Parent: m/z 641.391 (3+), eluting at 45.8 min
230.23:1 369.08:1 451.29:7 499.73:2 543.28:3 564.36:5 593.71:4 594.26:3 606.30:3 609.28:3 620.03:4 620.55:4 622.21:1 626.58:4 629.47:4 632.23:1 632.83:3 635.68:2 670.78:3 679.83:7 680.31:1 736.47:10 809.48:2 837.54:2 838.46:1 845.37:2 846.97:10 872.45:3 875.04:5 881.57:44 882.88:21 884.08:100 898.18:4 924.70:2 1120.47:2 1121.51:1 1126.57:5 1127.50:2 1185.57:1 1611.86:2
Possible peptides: {"(+304.21)-K(+304.21)TC(+57.02)STTALK(+304.21)": "90%"}
Modified residues: a TMTpro tag on the N-terminus, a TMTpro tag on K1, carbamidomethylation on C3 and a TMTpro tag on K9
Monoisotopic mass: 1921.1488 Da
Matched intensity: 15%
Source protein: Heterochromatin protein 1-binding protein 3 (Hp1bp3, Q3TEA8)
Position in protein: 357-365
Species: Mus musculus
Termini: one end was not made by the enzyme
Order not shown by the fragments: T2-C3, T6-A7
What each peak is: {"y1": 451.29, "b3++": 499.73, "y2": 564.36, "b5++": 594.26, "b7-H2O++": 670.78, "b7++": 679.83, "y4 or b8++": 736.47, "y5": 837.54, "y6": 924.70, "y8": 1185.57}

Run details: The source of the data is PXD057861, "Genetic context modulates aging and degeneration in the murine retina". Source organism: Mus musculus. Sample details: material: retina; mixed conditions: nine mouse strains at 4, 12 and 18 months, both sexes, plus pooled carrier channel. The proteins were cleaved with trypsin. Acquired on Orbitrap Eclipse with CID. Fragment m/z values are accurate only to about 0.5.